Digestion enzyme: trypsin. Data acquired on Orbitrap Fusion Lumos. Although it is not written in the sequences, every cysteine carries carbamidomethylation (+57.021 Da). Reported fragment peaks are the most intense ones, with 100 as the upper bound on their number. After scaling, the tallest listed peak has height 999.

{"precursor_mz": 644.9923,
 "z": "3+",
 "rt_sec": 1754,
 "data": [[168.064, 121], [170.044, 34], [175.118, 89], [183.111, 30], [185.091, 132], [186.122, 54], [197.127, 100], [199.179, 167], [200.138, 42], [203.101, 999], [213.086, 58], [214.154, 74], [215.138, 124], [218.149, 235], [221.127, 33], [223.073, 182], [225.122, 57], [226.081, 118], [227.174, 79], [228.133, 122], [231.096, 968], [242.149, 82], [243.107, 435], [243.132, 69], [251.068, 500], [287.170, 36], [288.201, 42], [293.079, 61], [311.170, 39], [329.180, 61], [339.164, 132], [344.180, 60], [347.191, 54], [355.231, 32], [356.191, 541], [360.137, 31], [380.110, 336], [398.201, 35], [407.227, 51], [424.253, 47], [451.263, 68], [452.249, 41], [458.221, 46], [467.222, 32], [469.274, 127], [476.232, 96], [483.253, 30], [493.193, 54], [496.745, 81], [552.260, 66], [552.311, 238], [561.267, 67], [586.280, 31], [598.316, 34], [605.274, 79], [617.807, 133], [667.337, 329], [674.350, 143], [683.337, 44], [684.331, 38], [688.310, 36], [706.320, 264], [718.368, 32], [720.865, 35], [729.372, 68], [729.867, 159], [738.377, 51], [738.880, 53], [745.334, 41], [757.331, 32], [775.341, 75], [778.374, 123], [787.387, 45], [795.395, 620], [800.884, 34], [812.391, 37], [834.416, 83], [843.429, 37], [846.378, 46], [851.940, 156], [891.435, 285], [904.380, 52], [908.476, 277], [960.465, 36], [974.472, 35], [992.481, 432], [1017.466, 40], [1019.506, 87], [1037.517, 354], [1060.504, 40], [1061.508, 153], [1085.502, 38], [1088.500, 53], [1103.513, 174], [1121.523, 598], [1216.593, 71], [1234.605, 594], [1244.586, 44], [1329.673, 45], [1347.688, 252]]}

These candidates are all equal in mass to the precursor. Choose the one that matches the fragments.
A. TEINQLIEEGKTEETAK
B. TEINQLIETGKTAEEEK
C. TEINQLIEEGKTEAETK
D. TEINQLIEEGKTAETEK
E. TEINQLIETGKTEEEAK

E. b and y ions matched in the spectrum: 16 for A, 20 for B, 16 for C, 15 for D and 23 for E.

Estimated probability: 99%
Peak annotations: 186.12 internal GK | 199.18 internal LI-CO | 200.14 y2-H2O | 203.10 a2 | 213.09 b2-H2O | 214.15 internal QL-CO | 215.14 internal EI-CO | 218.15 y2 | 225.12 internal EI-H2O | 227.17 internal LI | 228.13 internal IN | 231.10 b2 | 242.15 internal QL | 243.11 internal NQ | 243.13 internal EI | 287.17 internal TGK | 329.18 y3-H2O | 344.18 b3 | 347.19 y3 | 355.23 internal QLI | 356.19 internal INQ | 360.14 internal TEE | 458.22 b4 | 469.27 internal INQL | 476.23 y4 | 496.75 y9 2+ | 552.26 y10-H2O 2+ | 561.27 y10 2+ | 586.28 b5 | 605.27 y5 | 617.81 y11 2+ | 674.35 y12 2+ | 688.31 y6-H2O | 706.32 y6 | 720.87 b13-NH3 2+ | 729.37 b13 2+ | 729.87 y13-NH3 2+ | 738.38 y13 2+ | 738.88 y13 2+ 13C | 795.40 y14 2+ | 834.42 y7 | 843.43 y15-NH3 2+ | 851.94 y15 2+ | 891.44 y8 | 974.47 y9-H2O | 992.48 y9 | 1103.51 y10-H2O | 1121.52 y10 | 1216.59 y11-H2O | 1234.61 y11 | 1329.67 y12-H2O | 1347.69 y12